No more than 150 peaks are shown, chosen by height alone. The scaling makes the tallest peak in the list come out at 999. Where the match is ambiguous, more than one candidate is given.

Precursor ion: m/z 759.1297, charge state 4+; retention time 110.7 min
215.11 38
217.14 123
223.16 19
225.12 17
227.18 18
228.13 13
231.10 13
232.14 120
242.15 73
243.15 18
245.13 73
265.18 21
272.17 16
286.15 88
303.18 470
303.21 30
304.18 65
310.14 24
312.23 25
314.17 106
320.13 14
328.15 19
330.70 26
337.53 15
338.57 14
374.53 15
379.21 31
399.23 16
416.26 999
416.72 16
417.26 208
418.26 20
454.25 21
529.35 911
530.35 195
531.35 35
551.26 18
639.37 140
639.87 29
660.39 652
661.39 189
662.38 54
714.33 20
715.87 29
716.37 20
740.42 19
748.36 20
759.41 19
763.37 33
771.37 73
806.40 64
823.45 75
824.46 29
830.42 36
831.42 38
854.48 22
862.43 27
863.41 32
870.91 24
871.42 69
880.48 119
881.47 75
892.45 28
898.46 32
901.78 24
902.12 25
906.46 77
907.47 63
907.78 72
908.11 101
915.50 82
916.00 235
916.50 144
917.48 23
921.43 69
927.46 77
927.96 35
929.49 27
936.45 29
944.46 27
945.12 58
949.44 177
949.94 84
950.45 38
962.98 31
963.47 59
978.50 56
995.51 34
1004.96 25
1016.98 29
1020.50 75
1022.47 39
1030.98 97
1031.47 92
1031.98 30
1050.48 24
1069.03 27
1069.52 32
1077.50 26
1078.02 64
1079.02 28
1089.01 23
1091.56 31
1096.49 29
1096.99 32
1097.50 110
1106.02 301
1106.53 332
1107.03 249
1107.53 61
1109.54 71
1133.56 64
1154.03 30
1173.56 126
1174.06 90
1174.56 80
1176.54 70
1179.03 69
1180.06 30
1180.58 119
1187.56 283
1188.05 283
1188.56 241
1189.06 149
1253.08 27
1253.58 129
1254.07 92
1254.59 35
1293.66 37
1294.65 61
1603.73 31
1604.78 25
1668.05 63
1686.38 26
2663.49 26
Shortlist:
1. LAEPTEKEYDWLQHLANDGYMLLAGR	0.99
PTMs: none
Calculated monoisotopic mass: 3032.4702 Da
Error: +6.4 ppm
Protein match: Midasin (MDN1, Q9NU22)
Protein's organism: Homo sapiens
Residues whose order the peaks leave open: L1-E3, P4-E8, Y9-D10, W11-Q13, G25-R26
Matched peaks: 232.14 y2, 303.18 y3, 416.26 y4, 529.35 y5, 265.18 y5++, 660.39 y6, 330.70 y6++, 823.45 y7, 880.48 y8, 995.51 y9, 1109.54 y10, 1180.58 y11, 1293.66 y12, 715.87 y13++, 929.49 y16++, 314.17 b3, 898.46 b8, 1176.54 b10, 870.91 b14++, 927.46 b15++, 962.98 b16++, 1077.50 b18++, 1106.02 b19++, 1187.56 b20++, 1253.08 b21++, 215.11 y2-NH3, 286.15 y3-NH3, 399.23 y4-NH3, 1097.50 b19-NH3++, 1179.03 b20-NH3++, 217.14 internal ML-CO, 227.18 internal LL, 231.10 internal TE, 242.15 internal LQ, 245.13 internal ML, 310.14 internal EPT-H2O, 328.15 internal EPT, 379.21 internal LQH, 748.36 internal PTEKEY, 243.15 internal LQ M+1, 304.18 y3 M+1, 417.26 y4 M+1, 418.26 y4 M+2, 530.35 y5 M+1, 531.35 y5 M+2, 661.39 y6 M+1, 716.37 y13++ M+1, 824.46 y7 M+1, 881.47 y8 M+1, 927.96 b15++ M+1, 963.47 b16++ M+1, 1106.53 b19++ M+1, 1107.03 b19++ M+2, 1107.53 b19++ M+3, 1188.05 b20++ M+1, 1188.56 b20++ M+2, 1189.06 b20++ M+3

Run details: Sampled organism(s): Homo sapiens. The protease here was trypsin. The data were collected using HCD fragmentation.